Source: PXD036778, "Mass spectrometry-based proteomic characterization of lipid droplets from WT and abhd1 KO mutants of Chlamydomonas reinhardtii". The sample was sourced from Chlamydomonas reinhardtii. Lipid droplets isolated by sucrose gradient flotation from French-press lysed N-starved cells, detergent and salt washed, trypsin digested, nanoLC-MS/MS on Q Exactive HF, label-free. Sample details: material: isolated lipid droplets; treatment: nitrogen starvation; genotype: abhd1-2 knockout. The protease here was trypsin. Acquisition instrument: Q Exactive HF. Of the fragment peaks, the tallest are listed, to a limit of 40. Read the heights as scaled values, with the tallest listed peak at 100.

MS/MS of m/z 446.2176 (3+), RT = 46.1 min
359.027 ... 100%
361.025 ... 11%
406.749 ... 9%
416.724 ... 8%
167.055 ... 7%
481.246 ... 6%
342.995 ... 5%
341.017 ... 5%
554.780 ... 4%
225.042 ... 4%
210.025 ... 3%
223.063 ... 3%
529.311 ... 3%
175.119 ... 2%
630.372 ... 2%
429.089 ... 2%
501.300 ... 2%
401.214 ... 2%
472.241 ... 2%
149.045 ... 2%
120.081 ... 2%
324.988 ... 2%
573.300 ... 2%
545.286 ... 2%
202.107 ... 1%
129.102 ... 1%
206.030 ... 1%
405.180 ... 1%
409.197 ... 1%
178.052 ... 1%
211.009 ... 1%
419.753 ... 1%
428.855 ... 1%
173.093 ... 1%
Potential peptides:
#1 NNFEGAFRPER, highly likely, 90%
Chemical formula: C58H85N19O18 | Bond coverage: 5 of 10 | Observed mass: 1335.631 Da
Identified fragments: 120.081 -> immonium F, 175.119 -> y1, 401.214 -> y3, 416.724 -> y7^2, 472.241 -> y8-18^2, 481.246 -> y8^2, 554.780 -> y9^2